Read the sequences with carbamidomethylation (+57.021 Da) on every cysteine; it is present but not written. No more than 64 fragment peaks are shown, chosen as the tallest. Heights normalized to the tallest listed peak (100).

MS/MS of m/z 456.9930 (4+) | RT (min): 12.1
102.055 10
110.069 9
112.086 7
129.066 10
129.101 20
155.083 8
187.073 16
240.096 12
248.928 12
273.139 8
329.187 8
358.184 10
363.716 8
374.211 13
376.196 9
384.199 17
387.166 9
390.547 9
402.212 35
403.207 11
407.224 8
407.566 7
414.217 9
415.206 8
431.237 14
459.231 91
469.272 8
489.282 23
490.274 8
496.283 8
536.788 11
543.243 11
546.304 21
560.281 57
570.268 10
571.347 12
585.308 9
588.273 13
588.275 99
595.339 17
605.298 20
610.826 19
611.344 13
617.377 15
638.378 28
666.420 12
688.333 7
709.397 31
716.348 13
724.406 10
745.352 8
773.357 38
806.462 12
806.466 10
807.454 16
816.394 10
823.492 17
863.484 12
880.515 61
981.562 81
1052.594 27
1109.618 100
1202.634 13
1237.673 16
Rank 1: RGSTGEQGATGPAGLRGPR
Match confidence: 99%
Modifications: none
Error: +4.3 ppm
Intensity explained: 60%
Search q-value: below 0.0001
Measured neutral mass: 1823.943 Da
Residues whose order the peaks leave open: R1-T4, A13-R16, G17-R19
Ion assignments: 329.187 y3 +GPR, 363.716 y7++, 823.492 y8 +P, 880.515 y9 +G, 981.562 y10 +T, 1052.594 y11 +A, 1109.618 y12 +G, 1237.673 y13 +Q, 402.212 b4, 459.231 b5 +G, 588.273 b6 +E, 773.357 b8 +QG, 638.378 y6-NH3, 709.397 y7-NH3, 806.462 y8-NH3, 863.484 y9-NH3, 546.304 y12-H2O++, 610.826 y13-NH3++, 384.199 b4-H2O, 570.268 b6-H2O, 431.237 a5, 560.281 a6, 129.066 int. GA, 187.073 int. GE, 102.055 immonium E, 112.086 immonium R-NH3

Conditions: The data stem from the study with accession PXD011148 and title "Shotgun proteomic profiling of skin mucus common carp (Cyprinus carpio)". Organism: Cyprinus carpio. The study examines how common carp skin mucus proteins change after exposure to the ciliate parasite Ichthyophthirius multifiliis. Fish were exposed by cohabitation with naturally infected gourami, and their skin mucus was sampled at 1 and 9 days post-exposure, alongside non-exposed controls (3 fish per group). Sample conditions: material: skin mucus; treatment: non-exposed control; group: non-exposed control. Proteins were subjected to digestion with trypsin. The measurements were made on TripleTOF 5600.